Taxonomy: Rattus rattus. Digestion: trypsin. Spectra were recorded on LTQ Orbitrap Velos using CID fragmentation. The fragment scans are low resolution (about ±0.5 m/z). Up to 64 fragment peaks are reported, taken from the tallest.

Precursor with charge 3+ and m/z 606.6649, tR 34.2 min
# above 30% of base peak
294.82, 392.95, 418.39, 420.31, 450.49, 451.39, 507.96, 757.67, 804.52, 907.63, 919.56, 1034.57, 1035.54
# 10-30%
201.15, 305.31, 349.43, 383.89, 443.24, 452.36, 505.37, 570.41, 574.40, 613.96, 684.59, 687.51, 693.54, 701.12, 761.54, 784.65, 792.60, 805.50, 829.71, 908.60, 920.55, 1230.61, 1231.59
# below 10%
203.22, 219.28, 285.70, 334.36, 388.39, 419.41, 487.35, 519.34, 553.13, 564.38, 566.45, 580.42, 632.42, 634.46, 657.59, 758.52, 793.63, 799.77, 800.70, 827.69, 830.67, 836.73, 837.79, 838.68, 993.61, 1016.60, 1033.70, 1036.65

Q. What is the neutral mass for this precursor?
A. 1816.973 Da, i.e. (m/z − 1.00728) × 3.

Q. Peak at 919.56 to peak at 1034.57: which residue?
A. The gap is 115.01, which matches aspartate (D), residue mass 115.03.

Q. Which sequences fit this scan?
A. (itraq8)-LSSPDDDPVHK(itraq8)
ID confidence: 99%
Other candidates: -

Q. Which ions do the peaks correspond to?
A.
392.95,y4²⁺
418.39,b1
419.41,b1 M+1
450.49,y5²⁺
451.39,y1
452.36,y1 M+1
487.35,b2-H2O
505.37,b2
507.96,y6²⁺
564.38,a3
566.45,b8²⁺
570.41,y2-H2O
574.40,b3-H2O
613.96,y8²⁺
657.59,y9²⁺
684.59,b10²⁺
687.51,y3
701.12,y10²⁺
784.65,y4
804.52,b5
805.50,b5 M+1
919.56,b6
920.55,b6 M+1
1016.60,b7-H2O
1034.57,b7
1035.54,b7 M+1
1230.61,b9
1231.59,b9 M+1

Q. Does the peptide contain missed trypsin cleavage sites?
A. No.